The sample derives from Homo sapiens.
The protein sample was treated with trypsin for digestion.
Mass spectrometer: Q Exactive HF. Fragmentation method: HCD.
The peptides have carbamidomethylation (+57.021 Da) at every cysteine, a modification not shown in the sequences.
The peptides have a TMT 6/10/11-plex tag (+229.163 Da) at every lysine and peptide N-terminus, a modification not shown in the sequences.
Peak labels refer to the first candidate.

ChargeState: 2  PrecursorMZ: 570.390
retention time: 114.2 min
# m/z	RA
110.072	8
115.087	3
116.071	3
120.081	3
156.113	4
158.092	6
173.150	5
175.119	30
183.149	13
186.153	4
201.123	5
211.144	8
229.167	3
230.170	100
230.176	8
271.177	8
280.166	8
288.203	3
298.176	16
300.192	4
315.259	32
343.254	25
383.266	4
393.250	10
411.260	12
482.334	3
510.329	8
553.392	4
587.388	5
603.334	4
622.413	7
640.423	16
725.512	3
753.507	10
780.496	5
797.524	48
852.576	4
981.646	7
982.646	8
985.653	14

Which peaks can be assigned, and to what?
- y1-NH3, 158.092
- y1, 175.119
- PI-CO internal, 183.149
- IS internal, 201.123
- PI internal, 211.144
- intact tag, 230.170
- y2-NH3, 271.177
- PIS-H2O internal, 280.166
- y2, 288.203
- PIS internal, 298.176
- SLV internal, 300.192
- a1, 315.259
- b1, 343.254
- PISL internal, 411.260
- PISLV internal, 510.329
- b3, 553.392
- y5, 587.388
- b4-H2O, 622.413
- b4, 640.423
- a5, 725.512
- b5, 753.507
- y7-NH3, 780.496
- y7, 797.524
- b6, 852.576

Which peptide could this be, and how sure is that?
  IPISLVLR (near certain, 99%)